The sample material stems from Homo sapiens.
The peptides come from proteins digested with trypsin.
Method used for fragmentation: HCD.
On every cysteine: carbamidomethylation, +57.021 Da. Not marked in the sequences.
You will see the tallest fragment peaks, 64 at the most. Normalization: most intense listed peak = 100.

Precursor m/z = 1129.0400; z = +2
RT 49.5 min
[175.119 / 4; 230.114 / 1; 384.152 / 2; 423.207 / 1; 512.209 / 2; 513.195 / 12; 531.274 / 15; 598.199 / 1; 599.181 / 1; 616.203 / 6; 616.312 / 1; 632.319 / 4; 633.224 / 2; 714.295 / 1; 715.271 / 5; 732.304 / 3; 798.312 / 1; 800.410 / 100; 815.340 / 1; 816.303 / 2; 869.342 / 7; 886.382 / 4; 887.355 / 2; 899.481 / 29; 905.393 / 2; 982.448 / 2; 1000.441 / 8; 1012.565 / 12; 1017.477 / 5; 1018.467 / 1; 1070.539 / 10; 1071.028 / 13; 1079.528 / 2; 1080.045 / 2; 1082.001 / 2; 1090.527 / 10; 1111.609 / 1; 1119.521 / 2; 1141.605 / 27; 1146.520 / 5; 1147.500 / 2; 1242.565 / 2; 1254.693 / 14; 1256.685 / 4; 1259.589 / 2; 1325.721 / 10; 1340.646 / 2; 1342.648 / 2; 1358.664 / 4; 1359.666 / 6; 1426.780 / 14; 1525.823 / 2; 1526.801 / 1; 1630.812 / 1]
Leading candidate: [+42.0106]-QTGNECVTAIEIVPATPAGMR
Reliability: fairly confident, 90%
Mods: acetylation on the N-terminus | Elemental formula: C94H157N27O33S2 | Bond coverage: 10 of 20 | Neutral mass: 2256.065 Da
Fragment annotation:
[175.119 / 4 = y1; 230.114 / 1 = unknown; 384.152 / 2 = unknown; 423.207 / 1 = unknown; 512.209 / 2 = unknown; 513.195 / 12 = unknown; 531.274 / 15 = y5; 598.199 / 1 = unknown; 599.181 / 1 = unknown; 616.203 / 6 = unknown; 616.312 / 1 = unknown; 632.319 / 4 = y6; 633.224 / 2 = unknown; 714.295 / 1 = unknown; 715.271 / 5 = unknown; 732.304 / 3 = unknown; 798.312 / 1 = unknown; 800.410 / 100 = y8; 815.340 / 1 = unknown; 816.303 / 2 = unknown; 869.342 / 7 = unknown; 886.382 / 4 = unknown; 887.355 / 2 = unknown; 899.481 / 29 = y9; 905.393 / 2 = unknown; 982.448 / 2 = unknown; 1000.441 / 8 = unknown; 1012.565 / 12 = y10; 1017.477 / 5 = unknown; 1018.467 / 1 = unknown; 1070.539 / 10 = unknown; 1071.028 / 13 = unknown; 1079.528 / 2 = unknown; 1080.045 / 2 = unknown; 1082.001 / 2 = unknown; 1090.527 / 10 = unknown; 1111.609 / 1 = unknown; 1119.521 / 2 = unknown; 1141.605 / 27 = y11; 1146.520 / 5 = unknown; 1147.500 / 2 = unknown; 1242.565 / 2 = unknown; 1254.693 / 14 = y12; 1256.685 / 4 = unknown; 1259.589 / 2 = unknown; 1325.721 / 10 = y13; 1340.646 / 2 = unknown; 1342.648 / 2 = unknown; 1358.664 / 4 = unknown; 1359.666 / 6 = unknown; 1426.780 / 14 = y14; 1525.823 / 2 = unknown; 1526.801 / 1 = unknown; 1630.812 / 1 = unknown]